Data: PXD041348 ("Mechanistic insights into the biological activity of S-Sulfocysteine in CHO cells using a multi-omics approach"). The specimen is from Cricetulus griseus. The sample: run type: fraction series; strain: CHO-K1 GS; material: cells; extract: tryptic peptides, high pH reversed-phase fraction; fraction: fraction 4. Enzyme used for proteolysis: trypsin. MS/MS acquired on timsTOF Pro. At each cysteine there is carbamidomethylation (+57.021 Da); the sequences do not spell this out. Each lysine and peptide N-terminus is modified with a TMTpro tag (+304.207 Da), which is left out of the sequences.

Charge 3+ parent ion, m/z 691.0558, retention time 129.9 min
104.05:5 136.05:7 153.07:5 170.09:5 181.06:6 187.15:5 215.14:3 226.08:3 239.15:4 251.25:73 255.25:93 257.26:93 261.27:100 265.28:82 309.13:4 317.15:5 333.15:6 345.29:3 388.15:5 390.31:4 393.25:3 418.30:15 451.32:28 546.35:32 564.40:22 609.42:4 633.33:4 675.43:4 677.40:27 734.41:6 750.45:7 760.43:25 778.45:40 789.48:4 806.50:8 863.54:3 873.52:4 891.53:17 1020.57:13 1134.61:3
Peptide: LQMTIENMNQLK
Probability: 99%
PTMs: only the fixed ones; Mass error: -0.3 ppm; Intensity explained: 33%; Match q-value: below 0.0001; Precursor neutral mass: 2070.146 Da; Residues whose order the peaks leave open: N9-Q10
Fragment ions:
104.05 5 imm(M)
136.05 7 unassigned
153.07 5 unassigned
170.09 5 unassigned
181.06 6 unassigned
187.15 5 unassigned
215.14 3 unassigned
226.08 3 unassigned
239.15 4 unassigned
251.25 73 unassigned
255.25 93 unassigned
257.26 93 unassigned
261.27 100 unassigned
265.28 82 unassigned
309.13 4 unassigned
317.15 5 unassigned
333.15 6 unassigned
345.29 3 unassigned
388.15 5 unassigned
390.31 4 a1
393.25 3 unassigned
418.30 15 b1
451.32 28 y1
546.35 32 b2
564.40 22 y2
609.42 4 unassigned
633.33 4 unassigned
675.43 4 y3-NH3
677.40 27 b3
734.41 6 unassigned
750.45 7 a4
760.43 25 b4-H2O
778.45 40 b4
789.48 4 y4-NH3
806.50 8 y4
863.54 3 a5
873.52 4 b5-H2O
891.53 17 b5
1020.57 13 b6
1134.61 3 b7